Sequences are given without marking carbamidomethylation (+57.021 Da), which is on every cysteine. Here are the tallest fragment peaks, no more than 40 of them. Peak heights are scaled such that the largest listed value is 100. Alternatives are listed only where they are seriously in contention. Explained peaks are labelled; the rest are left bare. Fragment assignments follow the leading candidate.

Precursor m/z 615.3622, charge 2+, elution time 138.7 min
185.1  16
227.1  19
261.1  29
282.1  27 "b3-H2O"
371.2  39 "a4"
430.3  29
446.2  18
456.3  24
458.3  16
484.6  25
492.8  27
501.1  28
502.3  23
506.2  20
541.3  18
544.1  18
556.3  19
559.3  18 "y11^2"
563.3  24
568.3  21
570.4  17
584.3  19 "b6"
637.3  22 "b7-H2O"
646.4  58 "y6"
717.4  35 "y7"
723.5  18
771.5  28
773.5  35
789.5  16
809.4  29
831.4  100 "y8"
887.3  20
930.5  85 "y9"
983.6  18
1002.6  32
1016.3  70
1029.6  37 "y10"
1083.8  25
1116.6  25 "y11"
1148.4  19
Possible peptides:
1) LSVVNAADILSK [99%]
Calculated monoisotopic mass: 1228.7027 Da
Matched intensity: 40%
Bonds covered: 6 of 11
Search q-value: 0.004
Precursor neutral mass: 1228.710 Da
Order not fixed by the main ion series: A7-K12

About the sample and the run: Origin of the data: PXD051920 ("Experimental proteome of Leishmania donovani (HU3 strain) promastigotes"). The sample is from Leishmania donovani. Conditions of this sample: strain: HU3; material: promastigote cells; time: mid-logarithmic growth phase; medium: RPMI with 10% fetal bovine serum and hemin. The sample was digested using trypsin. Instrument: LTQ Orbitrap Velos. Fragment m/z values are accurate only to about 0.5.